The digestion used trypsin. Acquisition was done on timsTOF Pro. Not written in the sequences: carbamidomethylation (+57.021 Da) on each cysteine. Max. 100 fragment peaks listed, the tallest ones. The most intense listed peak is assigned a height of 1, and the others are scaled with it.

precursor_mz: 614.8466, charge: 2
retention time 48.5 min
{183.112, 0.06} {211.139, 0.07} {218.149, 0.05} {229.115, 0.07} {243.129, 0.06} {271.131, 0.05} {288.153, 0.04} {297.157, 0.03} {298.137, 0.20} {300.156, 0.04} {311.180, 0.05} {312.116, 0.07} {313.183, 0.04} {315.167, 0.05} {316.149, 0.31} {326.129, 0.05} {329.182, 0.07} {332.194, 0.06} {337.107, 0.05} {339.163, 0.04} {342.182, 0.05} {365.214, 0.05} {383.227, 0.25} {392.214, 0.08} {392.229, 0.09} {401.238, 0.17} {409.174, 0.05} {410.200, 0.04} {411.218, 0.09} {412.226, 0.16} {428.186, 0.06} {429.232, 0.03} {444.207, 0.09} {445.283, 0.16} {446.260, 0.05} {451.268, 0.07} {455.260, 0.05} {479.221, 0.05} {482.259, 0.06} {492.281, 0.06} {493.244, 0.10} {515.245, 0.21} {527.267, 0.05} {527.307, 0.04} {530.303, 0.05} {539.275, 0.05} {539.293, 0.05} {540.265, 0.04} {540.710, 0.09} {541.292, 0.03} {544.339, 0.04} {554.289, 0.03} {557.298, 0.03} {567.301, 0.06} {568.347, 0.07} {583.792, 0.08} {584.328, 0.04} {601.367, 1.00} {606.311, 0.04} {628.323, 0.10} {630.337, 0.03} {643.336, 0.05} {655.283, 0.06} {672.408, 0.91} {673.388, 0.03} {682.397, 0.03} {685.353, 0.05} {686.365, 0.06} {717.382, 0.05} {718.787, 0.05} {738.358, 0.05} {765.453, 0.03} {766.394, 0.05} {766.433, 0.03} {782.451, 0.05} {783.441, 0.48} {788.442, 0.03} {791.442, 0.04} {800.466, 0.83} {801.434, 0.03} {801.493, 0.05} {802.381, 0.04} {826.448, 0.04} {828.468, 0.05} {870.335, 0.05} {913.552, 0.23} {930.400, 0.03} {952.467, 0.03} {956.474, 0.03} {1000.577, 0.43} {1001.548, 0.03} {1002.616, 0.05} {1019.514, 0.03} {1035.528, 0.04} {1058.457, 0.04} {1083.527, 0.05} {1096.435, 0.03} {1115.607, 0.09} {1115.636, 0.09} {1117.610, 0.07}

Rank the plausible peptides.
LDSIQAGVLNAK
Match confidence: 99%
Also possible: nothing close

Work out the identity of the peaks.
y2 (218.149), b2 (229.115), a3 (288.153), b3-H2O (298.137), y3-NH3 (315.167), b3 (316.149), int SIQ (329.182), y3 (332.194), y8-NH3²⁺ (392.229), a4 (401.238), b4-H2O (411.218), b4 (429.232), int DSIQ (444.207), y4 (445.283), y10-NH3²⁺ (492.281), b5-H2O (539.275), b5-NH3 (540.265), y5 (544.339), b5 (557.298), y6 (601.367), b6 (628.323), y7 (672.408), b7 (685.353), y8-NH3 (783.441), y8 (800.466), y9 (913.552), y10 (1000.577), y11 (1115.607)

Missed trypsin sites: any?
It has none.

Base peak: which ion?
m/z 601.367, ion y6, the last 6 residues (GVLNAK), charge 1+.

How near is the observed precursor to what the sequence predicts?
Calculation gives m/z 614.8484, hence an error of -3.0 ppm.